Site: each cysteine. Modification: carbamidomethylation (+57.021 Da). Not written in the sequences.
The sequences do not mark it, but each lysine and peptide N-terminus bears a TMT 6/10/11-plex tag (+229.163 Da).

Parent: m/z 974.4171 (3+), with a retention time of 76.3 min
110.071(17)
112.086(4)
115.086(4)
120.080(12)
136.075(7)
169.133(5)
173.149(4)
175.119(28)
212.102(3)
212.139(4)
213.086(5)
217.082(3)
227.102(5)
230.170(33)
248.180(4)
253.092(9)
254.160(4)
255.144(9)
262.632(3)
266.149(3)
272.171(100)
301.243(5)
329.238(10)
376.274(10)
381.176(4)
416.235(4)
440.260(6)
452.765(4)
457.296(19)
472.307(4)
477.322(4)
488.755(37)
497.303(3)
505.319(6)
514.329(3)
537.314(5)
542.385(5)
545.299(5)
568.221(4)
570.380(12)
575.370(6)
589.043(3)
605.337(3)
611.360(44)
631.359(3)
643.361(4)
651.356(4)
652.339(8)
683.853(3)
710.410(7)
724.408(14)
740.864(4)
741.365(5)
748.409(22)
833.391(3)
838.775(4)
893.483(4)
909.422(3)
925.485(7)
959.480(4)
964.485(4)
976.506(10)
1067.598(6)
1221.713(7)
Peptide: QRPSYDIFEDS[+79.9663]DDS[+79.9663]EPGGPPAPR
Certainty: 0.90
Calculated mass: 2920.2157 Da
Error: +4.7 ppm
Explained intensity: 53%
Cleavages seen: 10 of 22
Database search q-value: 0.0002
Measured neutral mass: 2920.229 Da
Explained peaks: imm. R-NH3 at 112.086; imm. F at 120.080; imm. Y at 136.075; y1 at 175.119; internal PGG at 212.102; internal EP at 227.102; intact tag at 230.170; y2-H2O at 254.160; y2-NH3 at 255.144; internal PPA at 266.149; y2 at 272.171; y4 at 440.260; b6^2 at 488.755; b2-NH3 at 497.303; b2 at 514.329; y5 at 537.314; b7^2 at 545.299; y7 at 651.356; b10^2 at 740.864; b10^2 13C at 741.365; y8 at 748.409; b6-NH3 at 959.480; b6 at 976.506

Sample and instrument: The sample was prepared from Homo sapiens. The sample: strain: HuCCT1; material: biliary tract cancer cells; extract: IMAC phosphopeptide enrichment. Proteins were cut into peptides with trypsin. Which instrument? Q Exactive.